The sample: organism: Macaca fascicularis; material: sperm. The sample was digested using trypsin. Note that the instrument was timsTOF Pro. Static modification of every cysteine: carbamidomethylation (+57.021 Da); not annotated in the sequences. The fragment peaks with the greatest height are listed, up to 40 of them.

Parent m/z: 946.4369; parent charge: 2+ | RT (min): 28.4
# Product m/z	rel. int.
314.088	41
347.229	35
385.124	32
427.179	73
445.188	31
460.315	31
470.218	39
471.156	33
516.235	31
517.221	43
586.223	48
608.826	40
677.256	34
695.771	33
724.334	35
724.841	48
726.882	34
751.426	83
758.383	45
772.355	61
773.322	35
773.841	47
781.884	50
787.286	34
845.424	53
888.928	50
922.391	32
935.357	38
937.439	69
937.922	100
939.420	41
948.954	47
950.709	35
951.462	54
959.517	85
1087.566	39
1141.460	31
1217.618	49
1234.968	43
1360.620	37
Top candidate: DSELACEQAHQYLVTK
Confidence in the match: 99%
Precursor error: -10.0 ppm
Observed mass: 1890.859 Da
Fragment matches:
y3 347.23
b4-H2O 427.18
b4 445.19
y4 460.32
b5 516.24
y10 2+ 608.83
y6 751.43
b13 2+ 773.32
b7-H2O 787.29
y14 2+ 845.42
y15 2+ 888.93
p-H2O 2+ 937.44
p-NH3 2+ 937.92
y8 959.52
b10 1141.46